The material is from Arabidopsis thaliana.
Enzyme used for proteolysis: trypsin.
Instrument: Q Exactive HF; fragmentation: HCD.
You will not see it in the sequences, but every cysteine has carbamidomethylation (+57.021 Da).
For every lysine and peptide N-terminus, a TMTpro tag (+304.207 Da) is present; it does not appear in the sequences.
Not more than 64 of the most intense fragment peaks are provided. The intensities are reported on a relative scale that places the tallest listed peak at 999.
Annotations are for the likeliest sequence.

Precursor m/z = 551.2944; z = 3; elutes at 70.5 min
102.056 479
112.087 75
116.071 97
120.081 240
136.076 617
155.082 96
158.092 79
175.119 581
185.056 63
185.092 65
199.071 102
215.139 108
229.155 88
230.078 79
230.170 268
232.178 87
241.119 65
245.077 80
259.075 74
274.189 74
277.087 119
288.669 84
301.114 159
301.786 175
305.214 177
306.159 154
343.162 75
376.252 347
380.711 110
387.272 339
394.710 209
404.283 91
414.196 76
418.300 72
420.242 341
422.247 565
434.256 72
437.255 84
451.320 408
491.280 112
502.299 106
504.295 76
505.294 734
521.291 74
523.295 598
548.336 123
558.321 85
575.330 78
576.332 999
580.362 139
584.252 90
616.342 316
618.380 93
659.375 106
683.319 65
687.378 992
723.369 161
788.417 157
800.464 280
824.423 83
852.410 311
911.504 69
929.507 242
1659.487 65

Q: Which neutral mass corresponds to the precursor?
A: 1650.861 Da. Working: subtract the proton mass 1.00728 from the m/z, then multiply by 3.

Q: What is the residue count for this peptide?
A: Its length is 12 residues.

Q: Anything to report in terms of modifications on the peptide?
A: Yes, modified as follows: oxidation on M4.

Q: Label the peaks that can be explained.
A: 175.119 (y(1)); 274.189 (y(2)); 387.272 (y(3)); 502.299 (y(4)); 616.342 (y(5)); 687.378 (y(6)); 800.464 (y(7)); 929.507 (y(8)); 376.252 (b(1)); 505.294 (b(2)); 576.332 (b(3)); 723.369 (b(4)); 852.410 (b(5)); 158.092 (y(1)-NH3); 911.504 (y(8)-H2O); 558.321 (b(3)-H2O); 788.417 (b(5)-CH4SO); 548.336 (a(3)); 230.078 (int(ND)); 259.075 (int(M[+15.9949]E-H2O)); 277.087 (int(M[+15.9949]E)); 301.114 (int(AND)); 343.162 (int(NDL)); 414.196 (int(LAND)); 102.056 (immonium E); 112.087 (immonium R-NH3); 305.214 (tag ion)

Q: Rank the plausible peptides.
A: AEAM[+15.9949]ELANDLVR (prob. 99%)

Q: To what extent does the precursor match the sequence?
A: The deviation from the calculated m/z of 551.2930 is +2.5 ppm.

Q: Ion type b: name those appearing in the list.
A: b1, b2, b3, b4 and b5.

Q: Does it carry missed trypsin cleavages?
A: None.

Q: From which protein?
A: Pentatricopeptide repeat-containing protein At3g04760, chloroplastic (At3g04760, Q9SR00), residues 560 to 571 (shared; other genes: 1).